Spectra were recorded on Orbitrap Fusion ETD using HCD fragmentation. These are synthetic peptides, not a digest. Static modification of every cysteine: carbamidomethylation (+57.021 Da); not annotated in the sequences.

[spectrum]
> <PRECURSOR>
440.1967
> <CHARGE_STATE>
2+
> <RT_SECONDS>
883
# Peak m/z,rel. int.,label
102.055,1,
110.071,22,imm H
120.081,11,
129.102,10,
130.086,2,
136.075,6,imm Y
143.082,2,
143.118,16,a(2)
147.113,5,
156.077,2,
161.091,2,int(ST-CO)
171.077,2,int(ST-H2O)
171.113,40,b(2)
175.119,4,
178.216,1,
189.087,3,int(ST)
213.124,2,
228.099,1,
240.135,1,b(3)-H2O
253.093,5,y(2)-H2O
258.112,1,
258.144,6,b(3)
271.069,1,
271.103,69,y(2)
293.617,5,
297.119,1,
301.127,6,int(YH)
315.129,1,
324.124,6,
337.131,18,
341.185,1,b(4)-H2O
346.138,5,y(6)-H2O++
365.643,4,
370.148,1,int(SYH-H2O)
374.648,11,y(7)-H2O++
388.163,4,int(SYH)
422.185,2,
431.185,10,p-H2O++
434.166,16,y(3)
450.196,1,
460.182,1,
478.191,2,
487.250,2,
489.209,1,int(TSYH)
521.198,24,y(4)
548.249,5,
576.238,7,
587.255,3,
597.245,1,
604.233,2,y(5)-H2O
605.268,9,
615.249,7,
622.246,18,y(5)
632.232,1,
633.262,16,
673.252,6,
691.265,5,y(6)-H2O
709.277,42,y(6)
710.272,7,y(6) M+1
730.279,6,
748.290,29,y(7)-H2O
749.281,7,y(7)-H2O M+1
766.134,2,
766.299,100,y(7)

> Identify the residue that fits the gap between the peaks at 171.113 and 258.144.
Gap of 87.031 observed, consistent with residue mass 87.032 for serine (S).

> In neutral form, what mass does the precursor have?
Evaluating 2 × (m/z − 1.00728) gives 878.379 Da.

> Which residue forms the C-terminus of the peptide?
Aspartate [D].

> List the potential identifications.
#1 LGSTSYHD	0.99

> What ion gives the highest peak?
Ion y(7) is the peak at m/z 766.299: the last 7 residues (GSTSYHD), charge 1+.

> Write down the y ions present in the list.
y2, y3, y4, y5, y6 and y7.